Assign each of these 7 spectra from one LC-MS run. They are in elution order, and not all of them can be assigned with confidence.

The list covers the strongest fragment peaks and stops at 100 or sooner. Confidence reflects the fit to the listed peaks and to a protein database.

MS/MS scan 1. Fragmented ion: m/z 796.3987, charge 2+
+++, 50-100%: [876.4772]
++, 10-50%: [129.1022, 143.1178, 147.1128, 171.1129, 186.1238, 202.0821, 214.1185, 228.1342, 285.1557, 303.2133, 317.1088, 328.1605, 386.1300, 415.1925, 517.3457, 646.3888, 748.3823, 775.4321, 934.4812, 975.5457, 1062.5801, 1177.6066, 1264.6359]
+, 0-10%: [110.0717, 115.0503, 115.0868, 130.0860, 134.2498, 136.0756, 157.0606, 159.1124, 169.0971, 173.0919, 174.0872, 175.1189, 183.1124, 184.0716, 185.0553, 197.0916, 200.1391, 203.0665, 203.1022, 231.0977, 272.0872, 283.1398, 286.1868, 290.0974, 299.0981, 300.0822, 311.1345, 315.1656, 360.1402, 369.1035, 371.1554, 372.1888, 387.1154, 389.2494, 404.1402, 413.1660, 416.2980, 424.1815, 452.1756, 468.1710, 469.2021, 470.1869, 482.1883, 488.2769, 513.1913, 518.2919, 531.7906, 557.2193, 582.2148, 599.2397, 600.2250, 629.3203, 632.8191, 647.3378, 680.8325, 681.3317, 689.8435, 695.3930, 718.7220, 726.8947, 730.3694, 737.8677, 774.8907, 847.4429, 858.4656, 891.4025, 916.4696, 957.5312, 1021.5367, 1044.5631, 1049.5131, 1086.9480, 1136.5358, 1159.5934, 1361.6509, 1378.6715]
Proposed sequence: [Carbamyl]-GLNSDSVTEETLRK - more likely than not
Identified fragments: 129.10 y1-H2O | 130.09 y1-NH3 | 147.11 y1 | 174.09 internal-NS-CO | 184.07 internal-NS-H2O | 185.06 internal-SD-H2O | 186.12 a2 | 200.14 internal-LN-CO | 202.08 internal-NS | 203.07 internal-SD | 203.10 internal-TE-CO | 214.12 b2 | 228.13 internal-LN | 231.10 internal-TE | 272.09 internal-SDS-H2O | 286.19 y2-NH3 | 290.10 internal-SDS | 299.10 internal-NSD-H2O | 303.21 y2 | 311.13 b3-NH3 | 315.17 internal-LNS | 317.11 internal-NSD | 328.16 b3 | 360.14 internal-TEE | 404.14 internal-NSDS | 415.19 b4 | 416.30 y3 | 488.28 y8 2+ | 513.19 b5-NH3 | 517.35 y4 | 531.79 y9 2+ | 599.24 b6-H2O | 600.23 b6-NH3 | 632.82 y11 2+ | 646.39 y5 | 680.83 y12-H2O 2+ | 681.33 y12-NH3 2+ | 689.84 y12 2+ | 737.87 y13-NH3 2+ | 775.43 y6 | 858.47 y7-H2O | 876.48 y7 | 957.53 y8-H2O | 975.55 y8 | 1044.56 y9-H2O | 1062.58 y9 | 1159.59 y10-H2O | 1177.61 y10 | 1264.64 y11 | 1361.65 y12-NH3 | 1378.67 y12

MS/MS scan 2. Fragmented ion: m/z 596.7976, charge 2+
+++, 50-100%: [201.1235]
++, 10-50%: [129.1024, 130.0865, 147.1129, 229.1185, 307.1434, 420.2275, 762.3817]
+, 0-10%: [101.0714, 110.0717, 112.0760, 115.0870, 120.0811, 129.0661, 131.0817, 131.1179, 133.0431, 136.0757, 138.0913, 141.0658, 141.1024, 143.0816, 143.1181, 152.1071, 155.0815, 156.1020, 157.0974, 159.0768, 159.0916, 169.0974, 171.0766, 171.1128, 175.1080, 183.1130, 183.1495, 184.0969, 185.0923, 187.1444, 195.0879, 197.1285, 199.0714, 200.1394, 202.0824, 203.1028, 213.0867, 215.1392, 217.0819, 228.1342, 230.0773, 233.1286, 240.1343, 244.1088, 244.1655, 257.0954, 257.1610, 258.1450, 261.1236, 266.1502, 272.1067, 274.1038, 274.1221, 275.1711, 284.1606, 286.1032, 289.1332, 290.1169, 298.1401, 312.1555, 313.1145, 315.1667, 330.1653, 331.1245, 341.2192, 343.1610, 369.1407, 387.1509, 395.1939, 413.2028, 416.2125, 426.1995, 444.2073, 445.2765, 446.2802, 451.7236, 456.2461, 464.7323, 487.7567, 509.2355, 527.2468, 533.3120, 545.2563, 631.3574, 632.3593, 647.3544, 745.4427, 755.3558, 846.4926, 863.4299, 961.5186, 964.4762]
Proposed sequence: DLTTN[Deamidated]NILC[Carbamidomethyl]K - more likely than not; or DLTTNN[Deamidated]ILC[Carbamidomethyl]K - less likely
These differ only in where the modification sits.
Identified fragments (top candidate): 129.10 y1-H2O | 130.09 y1-NH3 | 133.04 imm. C(cam) | 147.11 y1 | 175.11 internal-TT-CO | 185.09 internal-TT-H2O | 187.14 internal-LT-CO | 197.13 internal-LT-H2O | 199.07 internal-TN[Deamidated]-H2O | 200.14 internal-NI-CO | 201.12 a2 | 202.08 internal-N[Deamidated]N-CO | 203.10 internal-TT | 215.14 internal-LT | 217.08 internal-TN[Deamidated] | 228.13 internal-NI | 229.12 b2 | 230.08 internal-N[Deamidated]N | 274.12 internal-LC[Carbamidomethyl] | 289.13 y2-H2O | 290.12 y2-NH3 | 307.14 y2 | 312.16 b3-H2O | 313.11 internal-TN[Deamidated]N-H2O | 330.17 b3 | 331.12 internal-TN[Deamidated]N | 341.22 internal-NIL | 343.16 internal-N[Deamidated]NI | 413.20 b4-H2O | 420.23 y3 | 444.21 internal-TN[Deamidated]NI | 456.25 internal-N[Deamidated]NIL | 533.31 y4 | 647.35 y5 | 755.36 b7-H2O | 762.38 y6 | 863.43 y7 | 964.48 y8

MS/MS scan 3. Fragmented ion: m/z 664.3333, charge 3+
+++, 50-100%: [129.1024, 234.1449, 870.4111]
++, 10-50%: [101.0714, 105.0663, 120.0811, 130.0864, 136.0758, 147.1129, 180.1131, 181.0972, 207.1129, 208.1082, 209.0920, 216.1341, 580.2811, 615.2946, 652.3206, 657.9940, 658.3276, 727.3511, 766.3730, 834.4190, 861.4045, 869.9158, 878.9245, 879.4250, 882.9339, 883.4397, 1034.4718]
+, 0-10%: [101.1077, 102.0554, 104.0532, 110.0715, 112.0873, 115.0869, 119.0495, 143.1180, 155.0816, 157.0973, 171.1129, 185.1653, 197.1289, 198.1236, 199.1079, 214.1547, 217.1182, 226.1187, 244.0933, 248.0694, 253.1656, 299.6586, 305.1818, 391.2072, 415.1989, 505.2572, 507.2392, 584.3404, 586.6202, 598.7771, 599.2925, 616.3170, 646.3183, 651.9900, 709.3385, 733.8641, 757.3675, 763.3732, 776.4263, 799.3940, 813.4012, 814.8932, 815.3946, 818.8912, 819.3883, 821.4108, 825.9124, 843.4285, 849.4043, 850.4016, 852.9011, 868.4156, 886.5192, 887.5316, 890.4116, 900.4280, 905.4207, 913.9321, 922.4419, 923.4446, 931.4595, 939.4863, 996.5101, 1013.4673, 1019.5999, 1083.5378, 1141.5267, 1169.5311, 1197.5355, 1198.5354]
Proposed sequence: QPSFRQYSGYLRASDSK at M+1 - almost certain
Identified fragments: 101.07 a1 | 101.11 imm. K | 112.09 imm. R-NH3 | 120.08 imm. F | 129.10 y1-H2O | 130.09 y1-NH3 | 136.08 imm. Y | 147.11 y1 | 198.12 a2 | 208.11 b2-H2O | 209.09 b2-NH3 | 216.13 y2-H2O | 217.12 y2-NH3 | 226.12 b2 | 234.14 y2 | 299.66 b5-H2O 2+ | 391.21 internal-SFR | 507.24 y5 | 598.78 b10-H2O 2+ | 599.29 b5-NH3 | 615.29 y11-NH3 2+ | 616.32 b5 | 646.32 y6-NH3 | 657.99 prec-H2O 3+ | 658.33 prec-NH3 3+ | 727.35 b6-NH3 | 733.86 b12-NH3 2+ | 757.37 y13-NH3 2+ | 776.43 y7 | 821.41 b14 2+ | 869.92 b15-H2O 2+ | 870.41 b15-NH3 2+ | 878.92 b15 2+ | 879.43 b15 2+ iso1 | 882.93 y15 2+ | 883.44 y15 2+ iso1 | 890.41 b7-NH3 | 913.93 b16-NH3 2+ | 922.44 b16 2+ | 931.46 y16 2+ | 939.49 y8 | 996.51 y9 | 1034.47 b9-NH3 | 1083.54 y10 | 1197.54 b10-NH3 | 1198.54 b10-NH3 iso1

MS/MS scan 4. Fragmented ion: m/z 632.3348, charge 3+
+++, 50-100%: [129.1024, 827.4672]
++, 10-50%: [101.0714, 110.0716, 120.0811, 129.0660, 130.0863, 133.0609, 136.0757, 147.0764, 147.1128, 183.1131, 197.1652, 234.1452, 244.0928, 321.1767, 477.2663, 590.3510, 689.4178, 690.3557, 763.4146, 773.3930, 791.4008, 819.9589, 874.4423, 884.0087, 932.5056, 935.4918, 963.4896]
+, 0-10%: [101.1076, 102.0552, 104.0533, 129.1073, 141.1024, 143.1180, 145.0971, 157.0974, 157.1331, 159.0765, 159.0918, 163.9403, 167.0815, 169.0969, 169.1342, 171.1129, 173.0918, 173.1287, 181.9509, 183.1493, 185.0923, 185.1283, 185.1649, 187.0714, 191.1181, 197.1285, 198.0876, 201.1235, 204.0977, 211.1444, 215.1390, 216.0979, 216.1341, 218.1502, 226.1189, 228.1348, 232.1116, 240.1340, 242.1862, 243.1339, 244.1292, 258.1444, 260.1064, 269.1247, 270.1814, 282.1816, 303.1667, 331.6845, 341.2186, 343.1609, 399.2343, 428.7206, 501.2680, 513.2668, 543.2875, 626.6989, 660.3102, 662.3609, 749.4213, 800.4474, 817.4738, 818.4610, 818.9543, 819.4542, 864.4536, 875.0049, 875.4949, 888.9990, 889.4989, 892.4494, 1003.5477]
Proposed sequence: IERSGFTTAN[Deamidated]QVLGVSSK - highly likely; or IERSGFTTANQ[Deamidated]VLGVSSK - less likely
These differ only in where the modification sits.
Mass error: +1.6 ppm
Identified fragments (top candidate): 101.07 imm. Q | 101.11 imm. K | 102.06 imm. E | 120.08 imm. F | 129.10 y1-H2O | 130.09 y1-NH3 | 147.11 y1 | 191.12 b3-H2O 2+ | 215.14 a2 | 216.13 y2-H2O | 226.12 internal-GVS-H2O | 234.15 y2 | 243.13 b2 | 244.13 internal-GVS | 270.18 internal-VLG | 303.17 y3-H2O | 321.18 y3 | 341.22 internal-QVL | 343.16 internal-N[Deamidated]QV | 399.23 b3 | 477.27 y5 | 543.29 b5 | 590.35 y6 | 662.36 a6 | 689.42 y7 | 690.36 b6 | 763.41 a7 | 773.39 b7-H2O | 791.40 b7 | 800.45 y8-NH3 | 817.47 y8 | 864.45 a8 | 874.44 b8-H2O | 892.45 b8 | 932.51 y9 | 935.49 a9 | 963.49 b9 | 1003.55 y10

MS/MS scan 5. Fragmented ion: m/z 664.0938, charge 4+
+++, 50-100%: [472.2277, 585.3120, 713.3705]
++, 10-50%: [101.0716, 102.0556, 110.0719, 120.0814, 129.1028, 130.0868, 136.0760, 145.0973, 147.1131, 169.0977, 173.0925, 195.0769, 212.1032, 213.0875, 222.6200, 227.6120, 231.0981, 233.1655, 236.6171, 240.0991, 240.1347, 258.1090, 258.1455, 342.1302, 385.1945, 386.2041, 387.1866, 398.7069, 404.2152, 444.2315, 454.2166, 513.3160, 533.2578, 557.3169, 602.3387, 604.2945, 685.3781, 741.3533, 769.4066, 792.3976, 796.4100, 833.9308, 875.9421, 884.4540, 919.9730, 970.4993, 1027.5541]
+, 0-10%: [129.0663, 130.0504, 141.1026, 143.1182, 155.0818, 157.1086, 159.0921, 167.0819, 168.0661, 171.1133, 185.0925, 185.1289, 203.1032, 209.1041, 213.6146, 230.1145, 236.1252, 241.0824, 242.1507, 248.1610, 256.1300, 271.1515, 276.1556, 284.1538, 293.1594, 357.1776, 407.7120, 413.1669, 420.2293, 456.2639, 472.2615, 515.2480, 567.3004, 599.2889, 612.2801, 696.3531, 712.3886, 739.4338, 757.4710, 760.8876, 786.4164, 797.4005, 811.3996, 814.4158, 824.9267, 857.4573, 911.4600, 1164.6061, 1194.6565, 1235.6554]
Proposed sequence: RNNSLQTATENTQARILHAEQEK at M+1 - almost certain
Identified fragments: 101.07 imm. Q | 102.06 imm. E | 110.07 imm. H | 129.10 y1-H2O | 130.09 y1-NH3 | 145.10 internal-TA-CO | 147.11 y1 | 155.08 internal-TA-H2O | 173.09 internal-TA | 203.10 internal-TE-CO | 209.10 internal-HA | 212.10 internal-QT-H2O | 213.09 internal-TE-H2O | 227.61 b4-H2O 2+ | 230.11 internal-QT | 231.10 internal-TE | 236.62 b4 2+ | 240.10 internal-EQ-H2O | 242.15 internal-LQ | 258.11 internal-EQ | 258.15 y2-H2O | 271.15 b2 | 276.16 y2 | 284.15 b5-H2O 2+ | 293.16 b5 2+ | 385.19 b3 | 386.20 y3-H2O | 387.19 y3-NH3 | 398.71 b7-H2O 2+ | 404.22 y3 | 407.71 b7 2+ | 444.23 a4 | 454.22 b4-H2O | 472.23 b4 | 515.25 y4-H2O | 533.26 y4 | 557.32 a5 | 567.30 b5-H2O | 585.31 b5 | 604.29 y5 | 685.38 a6 | 712.39 y12 2+ | 713.37 b6 | 741.35 y6 | 769.41 y13 2+ | 796.41 b7-H2O | 814.42 b7 | 824.93 y14-H2O 2+ | 833.93 y14 2+ | 875.94 y15-NH3 2+ | 884.45 y15 2+ | 911.46 y16-NH3 2+ | 919.97 y16 2+ | 970.50 y17 2+ | 1194.66 y10

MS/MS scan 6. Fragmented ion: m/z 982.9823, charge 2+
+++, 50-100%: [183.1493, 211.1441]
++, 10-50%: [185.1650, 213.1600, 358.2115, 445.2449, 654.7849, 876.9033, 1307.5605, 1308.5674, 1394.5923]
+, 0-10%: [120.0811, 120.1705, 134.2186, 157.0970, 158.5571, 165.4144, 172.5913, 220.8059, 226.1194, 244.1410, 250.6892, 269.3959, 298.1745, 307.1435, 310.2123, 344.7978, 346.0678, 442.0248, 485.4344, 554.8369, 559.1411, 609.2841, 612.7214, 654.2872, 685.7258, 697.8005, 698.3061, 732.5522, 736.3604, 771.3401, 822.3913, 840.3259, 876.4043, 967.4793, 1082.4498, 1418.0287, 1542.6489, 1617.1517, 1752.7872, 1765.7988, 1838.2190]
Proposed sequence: VIPLFSPQC[Carbamidomethyl]GEC[Carbamidomethyl]RIC[Carbamidomethyl]K at M+1 - almost certain
Identified fragments: 120.08 imm. F | 185.17 a2 | 213.16 b2 | 307.14 y2 | 310.21 b3 | 358.21 internal-PLF | 445.24 internal-PLFS | 654.29 y10 2+ | 654.78 y10 2+ iso1 | 697.80 y11 2+ | 698.31 y11 2+ iso1 | 736.36 y5 | 771.34 y12 2+ | 876.40 y14 2+ | 876.90 y14 2+ iso1 | 1082.45 y8 | 1307.56 y10 | 1308.57 y10 iso1 | 1394.59 y11

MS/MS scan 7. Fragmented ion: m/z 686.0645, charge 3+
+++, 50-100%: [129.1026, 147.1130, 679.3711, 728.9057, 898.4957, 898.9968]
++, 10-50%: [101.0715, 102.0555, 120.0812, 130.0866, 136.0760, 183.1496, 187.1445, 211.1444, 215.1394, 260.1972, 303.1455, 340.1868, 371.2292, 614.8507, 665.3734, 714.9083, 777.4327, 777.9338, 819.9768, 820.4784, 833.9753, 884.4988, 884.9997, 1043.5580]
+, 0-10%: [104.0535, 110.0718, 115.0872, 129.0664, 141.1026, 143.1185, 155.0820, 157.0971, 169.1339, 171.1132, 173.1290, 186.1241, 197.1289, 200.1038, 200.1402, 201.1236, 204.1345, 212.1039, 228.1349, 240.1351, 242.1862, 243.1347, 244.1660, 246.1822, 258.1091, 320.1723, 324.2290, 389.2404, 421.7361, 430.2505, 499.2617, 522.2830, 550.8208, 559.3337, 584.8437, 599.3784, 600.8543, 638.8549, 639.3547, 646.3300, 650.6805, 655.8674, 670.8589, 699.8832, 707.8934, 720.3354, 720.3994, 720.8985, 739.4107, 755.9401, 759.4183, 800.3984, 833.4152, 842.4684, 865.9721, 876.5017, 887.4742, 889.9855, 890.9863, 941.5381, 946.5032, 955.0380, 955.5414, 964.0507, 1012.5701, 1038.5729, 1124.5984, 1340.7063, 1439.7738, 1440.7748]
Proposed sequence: YRVGLNRVAAQEVPIEIK at M+1 - almost certain
Identified fragments: 101.07 imm. Q | 102.06 imm. E | 129.10 y1-H2O | 130.09 y1-NH3 | 136.08 imm. Y | 143.12 internal-GL-CO | 147.11 y1 | 157.10 internal-VG | 169.13 internal-VP-CO | 171.11 internal-GL | 183.15 internal-PI-CO | 197.13 internal-VP | 200.10 internal-AQ | 200.14 internal-LN-CO | 211.14 internal-PI | 215.14 internal-IE-CO | 228.13 internal-LN | 242.19 y2-H2O | 243.13 internal-IE | 258.11 internal-QE | 260.20 y2 | 303.15 b2-NH3 | 320.17 b2 | 340.19 internal-PIE | 371.23 y3-H2O | 389.24 y3 | 421.74 b7-NH3 2+ | 430.25 b7 2+ | 550.82 b10 2+ | 599.38 y5 | 614.85 b11 2+ | 670.86 b12-NH3 2+ | 679.37 b12 2+ | 720.40 b13-NH3 2+ | 720.90 b13-NH3 2+ iso1 | 728.91 b13 2+ | 777.43 b14 2+ | 777.93 b14 2+ iso1 | 833.98 b15 2+ | 842.47 b7-NH3 | 889.99 b16-NH3 2+ | 898.50 b16 2+ | 899.00 b16 2+ iso1 | 941.54 b8-NH3 | 955.04 b17 2+ | 955.54 y8 | 1012.57 b9-NH3 | 1340.71 b12-NH3 | 1439.77 b13-NH3 | 1440.77 b13-NH3 iso1

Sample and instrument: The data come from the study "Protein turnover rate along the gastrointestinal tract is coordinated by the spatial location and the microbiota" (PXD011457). Organism of origin: Mus musculus. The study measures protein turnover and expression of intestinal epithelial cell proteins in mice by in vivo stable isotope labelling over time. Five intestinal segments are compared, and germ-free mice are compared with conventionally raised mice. The protein sample was treated with trypsin for digestion. MS2 fragmentation method: HCD.